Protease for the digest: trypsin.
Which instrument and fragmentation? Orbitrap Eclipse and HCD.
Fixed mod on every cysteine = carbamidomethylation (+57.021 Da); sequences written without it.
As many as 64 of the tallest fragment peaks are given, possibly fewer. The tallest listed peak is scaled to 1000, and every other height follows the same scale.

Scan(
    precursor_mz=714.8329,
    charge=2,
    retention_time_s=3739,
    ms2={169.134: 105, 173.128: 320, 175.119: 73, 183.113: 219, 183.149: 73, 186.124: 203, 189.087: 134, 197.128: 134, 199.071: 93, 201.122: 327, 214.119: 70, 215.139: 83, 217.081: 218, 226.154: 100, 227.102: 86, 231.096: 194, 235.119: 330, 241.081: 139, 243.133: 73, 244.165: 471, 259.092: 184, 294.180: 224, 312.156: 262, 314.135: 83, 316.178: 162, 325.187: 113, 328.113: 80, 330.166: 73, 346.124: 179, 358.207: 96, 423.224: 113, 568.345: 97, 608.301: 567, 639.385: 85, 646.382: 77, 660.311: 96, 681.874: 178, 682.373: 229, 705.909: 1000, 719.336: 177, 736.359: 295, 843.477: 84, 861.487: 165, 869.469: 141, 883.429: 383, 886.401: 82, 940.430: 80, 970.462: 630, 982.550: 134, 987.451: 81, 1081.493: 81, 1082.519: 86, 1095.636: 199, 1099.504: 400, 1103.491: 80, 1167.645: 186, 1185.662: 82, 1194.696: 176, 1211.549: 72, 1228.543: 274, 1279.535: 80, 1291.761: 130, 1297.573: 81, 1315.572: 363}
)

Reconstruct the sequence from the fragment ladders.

In neutral form, the 2+ precursor at m/z 714.8329 has a mass of 1427.651 Da.

Reading from the C-terminal end, the y series starts at water plus a proton (19.018):
y2 294.180: +275.162 = a gap that could be F + K
y3 423.224: +129.044 = E
y5 608.301: +185.077 = a gap that could be A + N, or G + Q
y6 736.359: +128.058 = Q
y7 883.429: +147.070 = F
y8 970.462: +87.033 = S
y9 1099.504: +129.042 = E
y10 1228.543: +129.039 = E
y11 1315.572: +87.029 = S
From the final y ion to the full peptide (MH+): 113.09 = L/I

The b-ion series, read from the N-terminus, with a start of 1.007 (one proton):
b2 201.122: +200.115 = a gap that could be L/I + S, or T + V
b3 330.166: +129.044 = E

Result: LSEESFQ[185.077 Da]E[275.162 Da], incomplete where a mass is shown. L is written for L/I.

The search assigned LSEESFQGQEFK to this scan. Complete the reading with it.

185.077: GQ, 185.080 by calculation
275.162: FK, 275.163 by calculation
Peptide mass: 1427.657 Da (calculated).

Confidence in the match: confident, 99%
What each peak is:
- y8, 970.462
- y5, 608.301
- y9, 1099.504
- y7, 883.429
- y11, 1315.572
- b2, 201.122
- a2, 173.128
- y6, 736.359
- y10, 1228.543
- b3-H2O, 312.156
- y2, 294.180
- b2-H2O, 183.113
- internal SE, 217.081
- internal EE-CO, 231.096
- internal EE, 259.092
- internal SEE, 346.124
- y6-NH3, 719.336
- internal EE-H2O, 241.081
- internal SE-CO, 189.087
- y3, 423.224
- internal SE-H2O, 199.071
- y11-H2O, 1297.573
- y9-H2O, 1081.493
- internal SEE-H2O, 328.113
- b3, 330.166